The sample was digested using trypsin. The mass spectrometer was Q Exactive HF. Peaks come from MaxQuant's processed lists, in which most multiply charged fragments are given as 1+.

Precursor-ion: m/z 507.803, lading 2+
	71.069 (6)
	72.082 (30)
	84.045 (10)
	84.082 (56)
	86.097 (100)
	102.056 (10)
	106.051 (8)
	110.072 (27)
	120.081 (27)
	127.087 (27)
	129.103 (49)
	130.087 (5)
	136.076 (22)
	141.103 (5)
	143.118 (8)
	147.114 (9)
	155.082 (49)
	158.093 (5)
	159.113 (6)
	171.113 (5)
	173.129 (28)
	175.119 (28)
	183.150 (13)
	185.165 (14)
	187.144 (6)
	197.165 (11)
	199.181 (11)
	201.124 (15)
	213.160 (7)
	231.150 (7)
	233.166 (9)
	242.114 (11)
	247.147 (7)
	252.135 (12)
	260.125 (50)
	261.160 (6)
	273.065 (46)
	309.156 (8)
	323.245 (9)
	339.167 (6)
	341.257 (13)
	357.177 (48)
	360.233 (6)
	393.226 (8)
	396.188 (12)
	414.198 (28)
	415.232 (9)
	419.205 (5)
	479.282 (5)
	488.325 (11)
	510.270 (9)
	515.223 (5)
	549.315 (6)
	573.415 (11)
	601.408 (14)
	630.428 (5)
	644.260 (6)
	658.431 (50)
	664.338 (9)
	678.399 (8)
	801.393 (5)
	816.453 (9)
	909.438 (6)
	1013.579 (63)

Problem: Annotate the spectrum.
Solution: 106.051 -> y1 +S | 260.125 -> y3 +PG | 357.177 -> y4 +P | 414.198 -> y5 +G | 341.257 -> b3 +KIV | 488.325 -> b4 +F | 601.408 -> b5 +I | 658.431 -> b6 +G | 242.114 -> y3-18 | 339.167 -> y4-18 | 396.188 -> y5-18 | 323.245 -> b3-18 | 573.415 -> a5 | 252.135 -> internal GPP | 309.156 -> internal GPPG | 415.232 -> internal FIGP | 72.082 -> V immonium | 84.082 -> K-17 immonium | 86.097 -> L/I immonium | 120.081 -> F immonium

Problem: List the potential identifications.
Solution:
- KIVFIGPPGS - very high, 99%